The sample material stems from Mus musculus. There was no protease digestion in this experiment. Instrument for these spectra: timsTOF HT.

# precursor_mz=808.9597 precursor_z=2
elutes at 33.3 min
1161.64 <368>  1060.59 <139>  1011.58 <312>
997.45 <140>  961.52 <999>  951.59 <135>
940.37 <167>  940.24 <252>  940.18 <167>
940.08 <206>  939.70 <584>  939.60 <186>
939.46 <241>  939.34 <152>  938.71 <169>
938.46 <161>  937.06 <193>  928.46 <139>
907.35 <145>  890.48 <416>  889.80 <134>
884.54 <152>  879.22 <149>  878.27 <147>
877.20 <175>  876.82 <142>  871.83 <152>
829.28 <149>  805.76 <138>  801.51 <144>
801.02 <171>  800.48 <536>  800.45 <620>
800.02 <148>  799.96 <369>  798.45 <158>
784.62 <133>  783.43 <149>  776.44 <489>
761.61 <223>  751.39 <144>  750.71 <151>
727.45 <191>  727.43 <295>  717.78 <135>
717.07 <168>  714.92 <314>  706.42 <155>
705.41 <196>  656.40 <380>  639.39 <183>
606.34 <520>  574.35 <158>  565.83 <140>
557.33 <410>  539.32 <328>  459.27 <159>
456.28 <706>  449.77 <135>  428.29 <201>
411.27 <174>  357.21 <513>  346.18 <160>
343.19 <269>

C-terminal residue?
Residue: glycine (G).

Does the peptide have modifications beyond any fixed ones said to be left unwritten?
The answer is no.

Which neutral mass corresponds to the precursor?
It is 1615.905 Da, since (m/z − 1.00728) × 2 gives that value.

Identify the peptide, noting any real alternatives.
KDIVTVANAVFLRNG, 99%

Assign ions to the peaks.
y_3+ 346.18, y_4+ 459.27, y_5+ 606.34, y_6+ 705.41, y_7+ 776.44, y_8+ 890.48, y_9+ 961.52, y_10+ 1060.59, y_11+ 1161.64, b_3+ 357.21, b_4+ 456.28, b_5+ 557.33, b_6+ 656.40, b_7+ 727.43, b_10+ 1011.58, b_5-H2O+ 539.32, a_4+ 428.29, precursor-H2O++ 799.96, precursor-NH3++ 800.45

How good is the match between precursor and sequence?
Computed m/z 808.9596, giving +0.2 ppm error.

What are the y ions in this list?
y3, y4, y5, y6, y7, y8, y9, y10 and y11.